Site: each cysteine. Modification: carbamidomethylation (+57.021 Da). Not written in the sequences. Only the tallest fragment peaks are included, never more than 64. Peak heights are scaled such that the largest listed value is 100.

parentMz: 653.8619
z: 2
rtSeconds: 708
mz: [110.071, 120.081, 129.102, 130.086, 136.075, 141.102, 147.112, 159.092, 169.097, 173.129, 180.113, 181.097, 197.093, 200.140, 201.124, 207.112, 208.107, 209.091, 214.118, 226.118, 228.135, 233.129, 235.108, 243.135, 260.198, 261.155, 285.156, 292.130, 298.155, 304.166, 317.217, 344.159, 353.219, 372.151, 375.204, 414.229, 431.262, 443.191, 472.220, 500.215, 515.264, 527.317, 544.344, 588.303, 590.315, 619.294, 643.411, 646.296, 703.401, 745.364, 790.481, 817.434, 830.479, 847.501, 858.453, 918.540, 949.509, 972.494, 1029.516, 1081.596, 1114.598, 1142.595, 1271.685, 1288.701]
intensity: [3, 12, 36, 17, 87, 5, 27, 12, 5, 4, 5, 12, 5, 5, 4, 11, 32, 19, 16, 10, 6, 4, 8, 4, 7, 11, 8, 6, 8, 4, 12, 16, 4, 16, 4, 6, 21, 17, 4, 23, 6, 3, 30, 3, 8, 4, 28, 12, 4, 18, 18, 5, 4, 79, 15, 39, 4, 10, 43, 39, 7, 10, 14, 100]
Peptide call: QPYAGFVLNGIK (almost certain, 99%)
Modified residues: none
Chemical formula: C62H95N15O16
Mass error: +0.9 ppm
Explained intensity: 73%
Backbone bonds with an ion: 10 of 11
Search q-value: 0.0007
Precursor neutral mass: 1305.709 Da
Peak assignments: 120.081 = imm. F, 129.102 = y1-H2O, 130.086 = y1-NH3, 136.075 = imm. Y, 147.112 = y1, 200.140 = int LN-CO, 207.112 = int YA-CO, 208.107 = b2-H2O, 209.091 = b2-NH3, 226.118 = b2, 228.135 = int LN, 235.108 = int YA, 260.198 = y2, 285.156 = int LNG, 292.130 = int YAG, 304.166 = int GFV, 317.217 = y3, 372.151 = b3-NH3, 375.204 = int AGFV, 414.229 = y4-NH3, 431.262 = y4, 443.191 = b4-NH3, 500.215 = b5-NH3, 527.317 = y5-NH3, 544.344 = y5, 643.411 = y6, 646.296 = b6-H2O, 745.364 = b7-H2O, 790.481 = y7, 830.479 = y8-NH3, 847.501 = y8, 858.453 = b8-H2O, 918.540 = y9, 972.494 = b9-H2O, 1029.516 = b10-H2O, 1081.596 = y10, 1142.595 = b11-H2O

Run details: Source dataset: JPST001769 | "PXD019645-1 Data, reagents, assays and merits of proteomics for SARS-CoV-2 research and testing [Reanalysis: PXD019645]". Enzyme: trypsin. Data acquired on Orbitrap Fusion Lumos.